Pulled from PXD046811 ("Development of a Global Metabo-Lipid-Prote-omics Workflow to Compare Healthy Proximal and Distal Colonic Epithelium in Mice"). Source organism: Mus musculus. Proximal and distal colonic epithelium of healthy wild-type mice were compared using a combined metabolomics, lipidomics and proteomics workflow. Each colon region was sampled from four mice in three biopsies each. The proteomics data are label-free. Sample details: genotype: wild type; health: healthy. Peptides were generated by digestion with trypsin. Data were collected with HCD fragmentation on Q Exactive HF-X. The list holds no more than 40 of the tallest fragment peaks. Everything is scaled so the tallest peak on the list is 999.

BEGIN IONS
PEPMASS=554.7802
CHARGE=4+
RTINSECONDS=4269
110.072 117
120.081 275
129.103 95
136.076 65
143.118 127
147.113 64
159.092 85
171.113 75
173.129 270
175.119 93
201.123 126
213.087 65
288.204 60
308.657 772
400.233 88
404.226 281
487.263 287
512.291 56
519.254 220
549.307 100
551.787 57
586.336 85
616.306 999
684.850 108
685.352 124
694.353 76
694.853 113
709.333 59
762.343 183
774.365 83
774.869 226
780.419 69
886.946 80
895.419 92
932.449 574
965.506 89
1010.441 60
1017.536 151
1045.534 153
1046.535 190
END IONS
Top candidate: SIGWGEEFSLSKHPQGTEVK (prob. 0.90)
Chemical formula: C99H150N26O32 | Error: +0.3 ppm | Bonds covered: 4 of 19 | Protein: Protein archease (Zbtb8os, Q505B7) | Residues: 125-144 | Species: Mus musculus | Measured neutral mass: 2215.092 Da
Identified fragments:
| m/z | ion |
|---|---|
| 147.11 | y1 +K |
| 886.95 | y16++ |
| 201.12 | b2 +SI |
| 519.25 | b14+++ |
| 129.10 | y1-H2O |
| 173.13 | a2 |
| 110.07 | imm. H |
| 120.08 | imm. F |
| 159.09 | imm. W |